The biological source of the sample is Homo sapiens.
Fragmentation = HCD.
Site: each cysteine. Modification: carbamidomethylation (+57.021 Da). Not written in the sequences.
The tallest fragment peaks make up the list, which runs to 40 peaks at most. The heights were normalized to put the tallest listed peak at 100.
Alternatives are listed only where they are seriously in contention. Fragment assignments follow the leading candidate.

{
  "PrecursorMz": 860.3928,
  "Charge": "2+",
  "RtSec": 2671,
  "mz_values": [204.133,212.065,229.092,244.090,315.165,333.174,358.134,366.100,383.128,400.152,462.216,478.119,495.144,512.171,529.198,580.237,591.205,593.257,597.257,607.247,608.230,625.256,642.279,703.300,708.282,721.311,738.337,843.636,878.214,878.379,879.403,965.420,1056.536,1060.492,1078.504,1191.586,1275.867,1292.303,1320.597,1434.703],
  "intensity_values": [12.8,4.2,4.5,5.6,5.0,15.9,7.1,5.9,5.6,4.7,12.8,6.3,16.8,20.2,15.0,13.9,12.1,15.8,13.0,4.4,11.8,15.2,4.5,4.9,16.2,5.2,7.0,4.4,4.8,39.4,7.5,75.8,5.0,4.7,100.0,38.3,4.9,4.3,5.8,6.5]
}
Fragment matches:
  204.133 y2
  333.174 y3
  462.216 y4
  593.257 y5
  708.282 y6
  878.379 y8
  965.420 y9
  1078.504 y10
  1191.586 y11
  400.152 b4
  529.198 b5
  642.279 b6
  315.165 y3-H2O
  1060.492 y10-H2O
  383.128 b4-NH3
  512.171 b5-NH3
  625.256 b6-NH3
  738.337 b7-NH3
  229.092 int. NN
  244.090 int. NE
  358.134 int. NNE
Sequences that fit:
1. GNNNEILSGLDMEEGK [near certain, 99%]
Share of listed intensity explained: 75%
Bonds covered: 10 of 15
Protein's organism: Homo sapiens
Residues whose order the peaks leave open: G1-N4, G9-L10, G15-K16